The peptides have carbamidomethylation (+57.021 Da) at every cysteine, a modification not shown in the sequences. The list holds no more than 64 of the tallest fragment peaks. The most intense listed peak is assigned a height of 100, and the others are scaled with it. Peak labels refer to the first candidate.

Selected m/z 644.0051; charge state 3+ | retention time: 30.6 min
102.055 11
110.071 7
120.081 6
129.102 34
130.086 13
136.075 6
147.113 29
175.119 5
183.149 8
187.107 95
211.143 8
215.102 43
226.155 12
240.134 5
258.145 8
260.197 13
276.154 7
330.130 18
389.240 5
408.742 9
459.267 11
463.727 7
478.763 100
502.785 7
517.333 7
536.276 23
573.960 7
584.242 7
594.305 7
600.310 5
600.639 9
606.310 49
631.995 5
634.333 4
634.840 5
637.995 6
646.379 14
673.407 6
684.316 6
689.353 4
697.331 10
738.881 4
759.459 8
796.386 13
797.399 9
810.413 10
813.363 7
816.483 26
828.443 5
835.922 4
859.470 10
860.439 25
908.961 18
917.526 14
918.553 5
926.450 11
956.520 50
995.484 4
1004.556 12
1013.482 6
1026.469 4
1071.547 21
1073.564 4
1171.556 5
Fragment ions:
147.113: y1 +K
276.154: y2 +E
389.240: y3 +I
517.333: y4 +K
646.379: y5 +E
759.459: y6 +L
816.483: y7 +G
408.742: y7++
917.526: y8 +T
459.267: y8++
1004.556: y9 +S
502.785: y9++
689.353: y12++ +EDE
738.881: y13++ +V
796.386: y14++ +D
860.439: y15++ +K
573.960: y15+++
908.961: y16++ +P
606.310: y16+++
211.143: b2 +LP
797.399: b7
926.450: b8 +E
463.727: b8++
1013.482: b9 +S
1171.556: b11 +TG
129.102: y1-H2O
130.086: y1-NH3
258.145: y2-H2O
995.484: b9-H2O
183.149: a2
637.995: parent-H2O+++
684.316: int PKDVED
102.055: imm E
Assignment: LPKDVEDESTGLEKIEK [confident]
Theoretical neutral mass: 1928.9943 Da; Matched intensity: 44%; Protein: Serpin B5 (SERPINB5, P36952); Residues: 232-248; Order not fixed by the main ion series: E6-D7

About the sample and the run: The sample was prepared from Homo sapiens. Method used for fragmentation: HCD.